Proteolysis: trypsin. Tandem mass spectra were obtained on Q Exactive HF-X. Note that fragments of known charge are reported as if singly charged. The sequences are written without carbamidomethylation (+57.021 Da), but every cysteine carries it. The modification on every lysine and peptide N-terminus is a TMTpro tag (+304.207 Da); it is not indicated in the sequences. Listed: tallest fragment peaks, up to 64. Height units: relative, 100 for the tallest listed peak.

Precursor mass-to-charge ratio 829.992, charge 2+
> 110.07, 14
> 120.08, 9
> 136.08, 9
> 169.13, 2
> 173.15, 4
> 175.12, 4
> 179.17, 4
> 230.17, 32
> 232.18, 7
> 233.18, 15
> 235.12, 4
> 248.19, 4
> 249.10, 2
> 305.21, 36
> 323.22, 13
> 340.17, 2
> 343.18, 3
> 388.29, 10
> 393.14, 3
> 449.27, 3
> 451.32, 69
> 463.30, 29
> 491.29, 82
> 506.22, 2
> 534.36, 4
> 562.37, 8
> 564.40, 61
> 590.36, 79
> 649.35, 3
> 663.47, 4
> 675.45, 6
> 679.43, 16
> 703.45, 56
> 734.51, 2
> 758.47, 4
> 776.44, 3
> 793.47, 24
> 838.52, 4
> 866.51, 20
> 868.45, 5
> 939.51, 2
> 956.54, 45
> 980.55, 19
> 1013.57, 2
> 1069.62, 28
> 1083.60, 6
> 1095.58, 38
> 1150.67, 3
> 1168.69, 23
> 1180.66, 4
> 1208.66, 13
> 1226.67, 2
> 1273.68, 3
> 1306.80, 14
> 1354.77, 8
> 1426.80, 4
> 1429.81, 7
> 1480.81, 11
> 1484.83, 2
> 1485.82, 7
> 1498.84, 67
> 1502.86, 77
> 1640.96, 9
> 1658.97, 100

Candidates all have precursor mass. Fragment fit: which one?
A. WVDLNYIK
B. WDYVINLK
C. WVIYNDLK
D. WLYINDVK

Option: C; peptide: WVIYNDLK.

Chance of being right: 99%
Fragment matches:
- imm(Y), 136.08
- whole tag, 305.21
- YND internal, 393.14
- y1, 451.32
- a1, 463.30
- b1, 491.29
- IYND internal, 506.22
- a2, 562.37
- y2, 564.40
- b2, 590.36
- a3, 675.45
- y3, 679.43
- b3, 703.45
- y4-NH3, 776.44
- y4, 793.47
- a4, 838.52
- b4, 866.51
- y5-NH3, 939.51
- y5, 956.54
- b5, 980.55
- y6, 1069.62
- b6, 1095.58
- y7, 1168.69
- a7, 1180.66
- b7, 1208.66
- p, 1658.97